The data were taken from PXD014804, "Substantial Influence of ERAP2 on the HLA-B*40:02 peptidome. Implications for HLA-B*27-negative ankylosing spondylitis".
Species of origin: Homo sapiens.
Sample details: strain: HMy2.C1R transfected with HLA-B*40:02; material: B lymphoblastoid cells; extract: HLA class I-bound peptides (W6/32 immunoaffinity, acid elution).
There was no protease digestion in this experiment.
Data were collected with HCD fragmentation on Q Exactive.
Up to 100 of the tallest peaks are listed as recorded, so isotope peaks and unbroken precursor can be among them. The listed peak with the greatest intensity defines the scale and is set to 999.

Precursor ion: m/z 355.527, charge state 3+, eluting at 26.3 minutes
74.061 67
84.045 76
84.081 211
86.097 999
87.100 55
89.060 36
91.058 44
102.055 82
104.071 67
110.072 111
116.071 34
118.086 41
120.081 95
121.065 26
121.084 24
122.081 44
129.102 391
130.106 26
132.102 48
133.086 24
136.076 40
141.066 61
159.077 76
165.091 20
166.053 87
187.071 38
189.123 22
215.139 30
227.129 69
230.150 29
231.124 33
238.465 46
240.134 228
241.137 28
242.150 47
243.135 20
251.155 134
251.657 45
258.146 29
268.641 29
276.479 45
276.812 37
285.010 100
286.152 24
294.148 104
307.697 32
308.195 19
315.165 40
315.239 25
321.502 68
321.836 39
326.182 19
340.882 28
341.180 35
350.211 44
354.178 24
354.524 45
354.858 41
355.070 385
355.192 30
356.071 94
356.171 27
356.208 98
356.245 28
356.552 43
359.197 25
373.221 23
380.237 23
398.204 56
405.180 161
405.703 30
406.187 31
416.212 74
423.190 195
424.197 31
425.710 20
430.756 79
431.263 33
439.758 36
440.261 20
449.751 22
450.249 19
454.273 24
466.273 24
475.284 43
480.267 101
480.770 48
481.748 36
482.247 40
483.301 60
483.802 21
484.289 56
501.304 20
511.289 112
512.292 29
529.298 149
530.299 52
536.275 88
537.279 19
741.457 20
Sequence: GEKTLIEKM(ox) 99%
Modifications: oxidation on M9
Molecular formula: C45H81N11O16S
Explained intensity: 48%
Bond coverage: 7 of 8
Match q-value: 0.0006
Source protein: Ubiquitin carboxyl-terminal hydrolase 38 (USP38, Q8NB14)
Residues: 581-589
Observed mass: 1063.559 Da
Order not shown by the fragments: G1-E2
Peaks accounted for: 86.097 (imm. L/I); 240.134 (internal-EK-H2O); 84.081 (imm. K-NH3); 423.190 (y3); 405.180 (y3-H2O); 529.298 (b5); 511.289 (b5-H2O); 294.148 (y2); 536.275 (y4); 166.053 (y1); 102.055 (imm. E); 159.077 (a2); 84.045 (imm. E-H2O); 416.212 (b4); 74.061 (imm. T); 398.204 (b4-H2O); 87.100 (imm. L/I isotope); 530.299 (b5 isotope); 315.165 (b3); 187.071 (b2); 439.758 (y7++); 406.187 (y3-H2O isotope); 424.197 (y3 isotope); 215.139 (internal-TL); 268.641 (y4++); 258.146 (internal-EK); 512.292 (b5-H2O isotope); 230.150 (y2-CH4SO); 241.137 (internal-EK-H2O isotope); 501.304 (a5); 243.135 (internal-IE); 440.261 (y7++ isotope); 537.279 (y4 isotope)